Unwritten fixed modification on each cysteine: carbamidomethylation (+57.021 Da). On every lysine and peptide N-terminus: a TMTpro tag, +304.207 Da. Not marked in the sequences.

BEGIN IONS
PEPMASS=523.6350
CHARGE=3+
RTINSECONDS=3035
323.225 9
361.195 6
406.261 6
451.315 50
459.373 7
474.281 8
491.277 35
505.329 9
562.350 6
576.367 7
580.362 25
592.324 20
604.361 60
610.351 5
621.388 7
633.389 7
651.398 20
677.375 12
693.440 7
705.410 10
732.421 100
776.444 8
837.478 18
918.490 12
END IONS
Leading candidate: EGIQWEAK 0.90; or EGIQWAEK 0.05
Modifications: only the fixed ones | Elemental formula: C59[13C]14H115N13[15N]4O20 | Calculated monoisotopic mass: 1567.8855 Da | Mass error: -1.5 ppm | Cleavages seen: 5 of 7 | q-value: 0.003 | Protein: Chromodomain-helicase-DNA-binding protein 4 (CHD4, Q14839) | Protein positions: 417-424 | Protein's organism: Homo sapiens | Residues whose order the peaks leave open: E1-G2, E6-A7
Peaks accounted for under the best match: b4 at 732.421, b3 at 604.361, y1 at 451.315, b2 at 491.277, y3 at 651.398, y4 at 837.478, b5 at 918.490, y2-17 at 505.329, y3-18 at 633.389, a3 at 576.367, a1 at 406.261

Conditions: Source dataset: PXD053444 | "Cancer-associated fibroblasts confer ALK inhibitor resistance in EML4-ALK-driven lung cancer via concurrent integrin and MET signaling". Taxon: Homo sapiens. Recorded for this sample: run type: fraction series; extract: whole proteome (no phospho-enrichment); tmt channels: vehicle (DMSO) or ALK inhibitor (AL1), monoculture or coculture with fibroblasts, 4 replicates each; fraction: 13. Digest: trypsin. The mass spectrometer used for acquisition was Q Exactive.